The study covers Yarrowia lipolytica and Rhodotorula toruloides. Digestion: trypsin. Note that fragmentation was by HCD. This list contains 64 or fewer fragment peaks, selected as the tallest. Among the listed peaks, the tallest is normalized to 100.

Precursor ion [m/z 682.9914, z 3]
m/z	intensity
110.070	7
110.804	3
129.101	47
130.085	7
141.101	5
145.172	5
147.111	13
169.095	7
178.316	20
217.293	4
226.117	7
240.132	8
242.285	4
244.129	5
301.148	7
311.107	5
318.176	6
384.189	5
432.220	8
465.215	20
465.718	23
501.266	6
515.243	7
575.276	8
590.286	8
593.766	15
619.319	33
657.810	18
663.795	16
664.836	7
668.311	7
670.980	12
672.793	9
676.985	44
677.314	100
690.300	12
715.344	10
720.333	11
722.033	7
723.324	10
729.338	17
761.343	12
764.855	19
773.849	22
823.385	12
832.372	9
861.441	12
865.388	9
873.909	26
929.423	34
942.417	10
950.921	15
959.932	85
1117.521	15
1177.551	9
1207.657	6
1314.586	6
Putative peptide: KGDTVTM(+15.99)HYHGTLASNGNK
Estimated probability: 70%
Next best: KGDTVTMHYH(+15.99)GTLASNGNK (25%)
Annotation (best match): 110.070: H immonium, 129.101: y1-H2O, 130.085: y1-NH3, 147.111: y1, 169.095: b2-NH3, 244.129: y2-NH3, 301.148: b3, 318.176: y3, 384.189: b4-H2O, 432.220: y4, 501.266: b5, 590.286: y6, 593.766: b10++, 663.795: b12-H2O++, 672.793: b12++, 676.985: parent-H2O+++, 677.314: parent-NH3+++, 720.333: b13-H2O++, 723.324: y13++, 729.338: b13++, 764.855: b14++, 773.849: y14++, 823.385: y15++, 861.441: y9, 865.388: b16++, 873.909: y16++, 942.417: b18-NH3++, 950.921: b18++, 959.932: y18++